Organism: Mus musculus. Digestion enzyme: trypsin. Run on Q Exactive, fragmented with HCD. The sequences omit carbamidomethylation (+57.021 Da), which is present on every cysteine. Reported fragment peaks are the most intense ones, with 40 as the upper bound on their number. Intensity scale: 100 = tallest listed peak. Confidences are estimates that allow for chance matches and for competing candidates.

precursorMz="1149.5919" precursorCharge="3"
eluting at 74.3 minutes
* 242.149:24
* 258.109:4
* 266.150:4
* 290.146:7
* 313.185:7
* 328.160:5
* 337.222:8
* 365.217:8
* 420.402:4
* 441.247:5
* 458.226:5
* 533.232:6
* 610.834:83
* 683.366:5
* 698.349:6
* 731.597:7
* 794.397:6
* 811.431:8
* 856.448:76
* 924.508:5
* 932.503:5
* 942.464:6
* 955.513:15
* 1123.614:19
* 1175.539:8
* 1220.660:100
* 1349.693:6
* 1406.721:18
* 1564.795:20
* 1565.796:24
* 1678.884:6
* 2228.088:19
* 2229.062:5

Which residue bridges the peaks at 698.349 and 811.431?
The distance between the peaks is 113.082, which fits the residue mass of leucine or isoleucine (L/I), 113.084.

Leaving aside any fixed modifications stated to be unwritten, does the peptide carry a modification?
Yes, this peptide carries a diglycine remnant of ubiquitin on K11.

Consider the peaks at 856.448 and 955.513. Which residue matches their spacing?
The residue mass of valine (V) is 99.068, which matches the gap of 99.065.

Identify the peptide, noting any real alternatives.
LQAQQELLQSK[GG]MEQLGTGEPPAVPLLQDDR
Reliability: 99%
Other contenders: none in contention

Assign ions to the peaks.
- b2+, 242.149
- y4-H2O++, 258.109
- internal PPA, 266.150
- y2+, 290.146
- b3+, 313.185
- internal QAQ, 328.160
- internal PPAV, 365.217
- b4+, 441.247
- y4+, 533.232
- y11++, 610.834
- b6+, 698.349
- b7-NH3+, 794.397
- b7+, 811.431
- y7+, 856.448
- b8+, 924.508
- y8+, 955.513
- y10+, 1123.614
- y11+, 1220.660
- y12+, 1349.693
- y13+, 1406.721
- y15+, 1564.795
- y15+ iso1, 1565.796

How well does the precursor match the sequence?
The m/z should be 1149.5910 in theory, so the error is +0.8 ppm.

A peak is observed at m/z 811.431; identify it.
Identity of m/z 811.431: b7+ - the first 7 residues (LQAQQEL), charge 1+.

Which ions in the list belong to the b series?
b2, b3, b4, b6, b7 and b8.